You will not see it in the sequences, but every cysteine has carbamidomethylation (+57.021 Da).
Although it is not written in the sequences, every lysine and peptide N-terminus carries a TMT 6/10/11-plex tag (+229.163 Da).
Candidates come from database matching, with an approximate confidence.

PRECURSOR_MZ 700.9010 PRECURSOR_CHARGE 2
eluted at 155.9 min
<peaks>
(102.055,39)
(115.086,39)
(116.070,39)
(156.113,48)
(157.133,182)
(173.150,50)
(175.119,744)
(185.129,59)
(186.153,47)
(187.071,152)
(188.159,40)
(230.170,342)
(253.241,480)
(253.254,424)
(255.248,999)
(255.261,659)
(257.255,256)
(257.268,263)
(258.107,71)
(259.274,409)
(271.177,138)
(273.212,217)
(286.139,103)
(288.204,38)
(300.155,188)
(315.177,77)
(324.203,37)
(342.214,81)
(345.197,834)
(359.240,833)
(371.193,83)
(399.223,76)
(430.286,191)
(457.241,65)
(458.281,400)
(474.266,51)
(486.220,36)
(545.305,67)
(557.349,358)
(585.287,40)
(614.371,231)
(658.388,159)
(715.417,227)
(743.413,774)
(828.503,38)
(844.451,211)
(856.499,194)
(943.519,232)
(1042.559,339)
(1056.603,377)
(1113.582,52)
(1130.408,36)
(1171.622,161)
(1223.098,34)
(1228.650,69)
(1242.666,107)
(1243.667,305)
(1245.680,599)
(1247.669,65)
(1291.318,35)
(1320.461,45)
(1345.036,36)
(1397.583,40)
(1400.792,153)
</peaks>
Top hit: DIVGELADAIR [65%]; or DLVGELADAIR [30%]
Observed mass: 1399.787 Da
Marked peaks (top candidate): 102.055 [immonium E], 157.133 [internal-LA-CO], 175.119 [y1], 185.129 [internal-LA], 187.071 [internal-GE], 230.170 [whole tag], 258.107 [internal-ADA], 271.177 [y2-NH3], 286.139 [internal-VGE], 288.204 [y2], 300.155 [internal-GEL], 342.214 [y3-NH3], 345.197 [b1], 359.240 [y3], 371.193 [internal-GELA], 399.223 [internal-IVGE], 430.286 [a2], 457.241 [y4-NH3], 458.281 [b2], 474.266 [y4], 545.305 [y5], 557.349 [b3], 614.371 [b4], 658.388 [y6], 715.417 [a5], 743.413 [b5], 828.503 [a6], 844.451 [y8], 856.499 [b6], 943.519 [y9], 1042.559 [b8], 1056.603 [y10], 1400.792 [precursor]

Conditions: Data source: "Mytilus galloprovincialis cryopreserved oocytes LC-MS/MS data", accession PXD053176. This one is from Mytilus galloprovincialis. Conditions of this sample: material: oocytes; multiplexed conditions: seawater control, DMSO 1.5 M, ethylene glycol 1.5 M, each cryoprotectant with flash freezing or monitored slow freezing; fraction: 4. The protease used was trypsin. Data acquired on LTQ Orbitrap Elite.